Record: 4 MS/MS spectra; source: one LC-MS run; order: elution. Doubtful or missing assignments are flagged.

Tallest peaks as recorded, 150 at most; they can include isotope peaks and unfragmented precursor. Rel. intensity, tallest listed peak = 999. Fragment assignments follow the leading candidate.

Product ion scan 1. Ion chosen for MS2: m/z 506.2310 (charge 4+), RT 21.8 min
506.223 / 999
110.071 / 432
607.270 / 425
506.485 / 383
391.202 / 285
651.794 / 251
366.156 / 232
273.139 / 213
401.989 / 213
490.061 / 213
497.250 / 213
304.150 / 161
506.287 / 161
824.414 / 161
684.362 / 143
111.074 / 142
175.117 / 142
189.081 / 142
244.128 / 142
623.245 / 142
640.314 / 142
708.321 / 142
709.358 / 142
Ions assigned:
- y1 +R, 175.12
- y5, 607.27
- b10^2, 651.79
- b11^2 +L, 708.32
- a2, 273.14
- imm(H), 110.07
Proposed peptide: HYM(ox)FHTKPEDLTDSER
Reliability: 0.60

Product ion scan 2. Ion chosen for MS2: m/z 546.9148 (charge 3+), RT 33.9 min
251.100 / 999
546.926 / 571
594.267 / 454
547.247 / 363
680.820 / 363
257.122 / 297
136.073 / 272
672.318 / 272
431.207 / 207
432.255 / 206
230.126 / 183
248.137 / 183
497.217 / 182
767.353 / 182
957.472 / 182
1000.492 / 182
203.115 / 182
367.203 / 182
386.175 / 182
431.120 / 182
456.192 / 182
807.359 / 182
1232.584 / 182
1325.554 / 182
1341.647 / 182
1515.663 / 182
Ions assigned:
- y3 +M(ox)HK, 431.21
- y4 +Y, 594.27
- y9, 1232.58
- y10^2 +Q, 680.82
- y10-17^2, 672.32
- a2, 251.10
- internal-QQ, 257.12
- imm(Y), 136.07
Proposed peptide: DYQQFSLYYM(ox)HK
Reliability: 0.90
Monoisotopic mass: 1637.7184 Da | Order not shown by the fragments: D1-Y2, Q4-Y8, M10-K12

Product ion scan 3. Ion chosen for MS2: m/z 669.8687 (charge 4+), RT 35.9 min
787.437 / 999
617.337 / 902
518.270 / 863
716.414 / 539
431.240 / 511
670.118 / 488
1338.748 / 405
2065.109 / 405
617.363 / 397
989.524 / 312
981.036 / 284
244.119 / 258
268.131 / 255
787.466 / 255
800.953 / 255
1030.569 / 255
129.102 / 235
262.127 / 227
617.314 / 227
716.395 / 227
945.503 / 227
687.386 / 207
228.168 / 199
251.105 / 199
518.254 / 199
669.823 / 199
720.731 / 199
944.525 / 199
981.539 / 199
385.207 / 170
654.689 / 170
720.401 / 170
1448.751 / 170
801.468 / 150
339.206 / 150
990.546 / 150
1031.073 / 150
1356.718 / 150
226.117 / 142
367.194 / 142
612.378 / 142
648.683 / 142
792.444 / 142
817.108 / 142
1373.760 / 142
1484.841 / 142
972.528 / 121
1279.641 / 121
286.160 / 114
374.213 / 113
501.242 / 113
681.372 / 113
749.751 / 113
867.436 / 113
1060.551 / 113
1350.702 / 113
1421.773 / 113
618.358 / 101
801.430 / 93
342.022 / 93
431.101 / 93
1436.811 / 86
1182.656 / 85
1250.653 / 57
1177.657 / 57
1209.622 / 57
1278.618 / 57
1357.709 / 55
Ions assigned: no assignments
Proposed peptide: unknown

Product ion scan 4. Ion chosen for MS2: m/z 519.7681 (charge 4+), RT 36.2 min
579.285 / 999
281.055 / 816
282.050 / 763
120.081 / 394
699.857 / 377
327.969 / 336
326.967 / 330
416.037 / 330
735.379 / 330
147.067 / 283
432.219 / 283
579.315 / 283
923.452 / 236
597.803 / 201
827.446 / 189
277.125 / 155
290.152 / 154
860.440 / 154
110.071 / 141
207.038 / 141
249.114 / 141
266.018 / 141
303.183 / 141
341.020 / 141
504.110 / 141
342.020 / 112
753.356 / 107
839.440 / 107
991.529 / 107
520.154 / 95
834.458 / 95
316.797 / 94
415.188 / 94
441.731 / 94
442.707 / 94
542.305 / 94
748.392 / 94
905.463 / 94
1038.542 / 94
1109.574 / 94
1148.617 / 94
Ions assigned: no assignments
Proposed peptide: not identified

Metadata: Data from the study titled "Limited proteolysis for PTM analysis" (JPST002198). A mycobacterial DNA-binding protein with a long lysine-rich intrinsically disordered region was analysed for post-translational modifications by limited trypsin proteolysis. The native mycobacterial protein was compared with a recombinant version expressed in E. coli, which lacked the lysine methylation. The enzyme used for digestion was trypsin. Instrument = TripleTOF 5600.